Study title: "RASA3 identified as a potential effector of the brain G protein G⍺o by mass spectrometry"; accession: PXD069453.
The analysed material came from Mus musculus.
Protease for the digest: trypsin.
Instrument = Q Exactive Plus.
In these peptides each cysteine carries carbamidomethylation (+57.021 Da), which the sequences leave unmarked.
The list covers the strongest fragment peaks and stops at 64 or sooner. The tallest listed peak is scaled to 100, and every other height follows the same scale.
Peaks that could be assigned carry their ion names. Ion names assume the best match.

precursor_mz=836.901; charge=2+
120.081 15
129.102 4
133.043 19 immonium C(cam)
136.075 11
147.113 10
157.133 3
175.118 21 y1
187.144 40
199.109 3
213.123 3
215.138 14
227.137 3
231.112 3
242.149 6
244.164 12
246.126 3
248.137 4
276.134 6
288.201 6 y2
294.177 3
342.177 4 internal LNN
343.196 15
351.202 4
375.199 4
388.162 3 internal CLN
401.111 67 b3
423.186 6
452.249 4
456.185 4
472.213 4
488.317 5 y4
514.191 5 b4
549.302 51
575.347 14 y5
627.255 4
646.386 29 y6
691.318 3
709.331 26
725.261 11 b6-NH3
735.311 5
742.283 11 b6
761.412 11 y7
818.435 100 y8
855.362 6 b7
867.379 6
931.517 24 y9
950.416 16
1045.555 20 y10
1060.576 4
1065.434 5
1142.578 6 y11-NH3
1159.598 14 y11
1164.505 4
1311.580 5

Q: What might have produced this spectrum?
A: [Gln->pyro-Glu]-QECLNNIGDASSLIR [high, 99%]

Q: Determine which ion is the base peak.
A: You are looking at y8 at m/z 818.435, which corresponds to the last 8 residues (GDASSLIR), charge 1+.

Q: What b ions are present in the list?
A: b3, b4, b6 and b7.

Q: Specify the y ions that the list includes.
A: y1, y2, y4, y5, y6, y7, y8, y9, y10 and y11.